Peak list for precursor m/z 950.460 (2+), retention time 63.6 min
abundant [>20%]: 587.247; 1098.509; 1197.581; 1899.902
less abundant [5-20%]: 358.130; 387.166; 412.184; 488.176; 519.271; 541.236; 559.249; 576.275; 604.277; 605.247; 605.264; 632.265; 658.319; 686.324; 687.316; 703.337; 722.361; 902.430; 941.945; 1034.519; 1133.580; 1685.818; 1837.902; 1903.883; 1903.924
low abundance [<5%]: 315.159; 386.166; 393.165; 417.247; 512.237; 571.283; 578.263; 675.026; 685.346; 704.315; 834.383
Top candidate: VDGNAFVVFGVM[Oxidation]EDEKK
Estimated confidence: 0.90
Other candidates: -
Elemental formula: C84H130N20O28S
Monoisotopic mass: 1898.9084 Da
Intensity explained: 62%
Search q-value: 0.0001
What each peak is:
* 1899.902 = prec
* 1098.509 = y9
* 1197.581 = y10
* 587.247 = b6-NH3
* 941.945 = prec-NH3++
* 576.275 = a6
* 1685.818 = y15
* 703.337 = b7
* 604.277 = b6
* 1034.519 = y9-CH4SO
* 1133.580 = y10-CH4SO
* 722.361 = y12++
* 519.271 = y4
* 417.247 = int. AFVV
* 386.166 = b4

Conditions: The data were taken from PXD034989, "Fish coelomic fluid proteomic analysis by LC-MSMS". The protease used was trypsin. Recorded on timsTOF Pro.